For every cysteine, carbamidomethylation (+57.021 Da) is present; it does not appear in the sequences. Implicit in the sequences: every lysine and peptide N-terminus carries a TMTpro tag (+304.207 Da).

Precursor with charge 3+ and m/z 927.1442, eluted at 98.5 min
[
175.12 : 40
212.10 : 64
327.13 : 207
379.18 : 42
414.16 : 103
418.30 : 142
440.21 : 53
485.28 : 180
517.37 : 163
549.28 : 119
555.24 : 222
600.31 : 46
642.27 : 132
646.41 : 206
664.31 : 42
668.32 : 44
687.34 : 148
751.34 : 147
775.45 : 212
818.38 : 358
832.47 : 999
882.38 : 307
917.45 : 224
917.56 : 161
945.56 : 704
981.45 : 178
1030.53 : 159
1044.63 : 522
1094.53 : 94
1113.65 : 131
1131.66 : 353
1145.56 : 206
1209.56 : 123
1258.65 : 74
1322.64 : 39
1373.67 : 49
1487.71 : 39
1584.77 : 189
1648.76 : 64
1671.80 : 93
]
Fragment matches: y1 +R = 175.12; y3 +GM[+15.9949] = 379.18; y5 +GL = 549.28; y6 +D = 664.31; y7 +S = 751.34; y8 +M = 882.38; y9 +V = 981.45; y10 +L = 1094.53; y11 +D = 1209.56; y12 +L = 1322.64; y15 +PND = 1648.76; b1 +L = 418.30; b2 +V = 517.37; b3 +E = 646.41; b4 +E = 775.45; b5 +G = 832.47; b6 +I = 945.56; b7 +V = 1044.63; b8 +S = 1131.66; y5-CH4SO = 485.28; y6-CH4SO = 600.31; y7-CH4SO = 687.34; y8-CH4SO = 818.38; y9-CH4SO = 917.45; y10-CH4SO = 1030.53; y11-CH4SO = 1145.56; y12-CH4SO = 1258.65; y13-CH4SO = 1373.67; y14-CH4SO = 1487.71; y15-CH4SO = 1584.77; y16-CH4SO = 1671.80; b8-H2O = 1113.65; a6 = 917.56; internal-PN = 212.10; internal-PND = 327.13; internal-SPND = 414.16; internal-PNDL = 440.21; internal-PNDLD = 555.24; internal-PNDLDL = 668.32
Candidates: {"LVEEGIVSPNDLDLVMSDGLGM[+15.9949]R": "99%"}
Modified residues: oxidation on M22
Calculated mass: 2778.4104 Da
Mass error: +0.1 ppm
Share of listed intensity explained: 98%
Backbone bonds with an ion: 18 of 22
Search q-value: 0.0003
From protein: Lambda-crystallin homolog (Cryl1, Q811X6)
Protein positions: 209-231
Neutral mass: 2778.411 Da

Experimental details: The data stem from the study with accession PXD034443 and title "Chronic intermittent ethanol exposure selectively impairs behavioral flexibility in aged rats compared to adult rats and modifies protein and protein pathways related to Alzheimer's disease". The sample material stems from Rattus norvegicus. Conditions of this sample: material: hippocampus; time: aged (70 weeks old at start); tmt mix: ethanol gavage and water gavage rats; fraction: 18. Digestion: trypsin. MS/MS acquired on Q Exactive HF.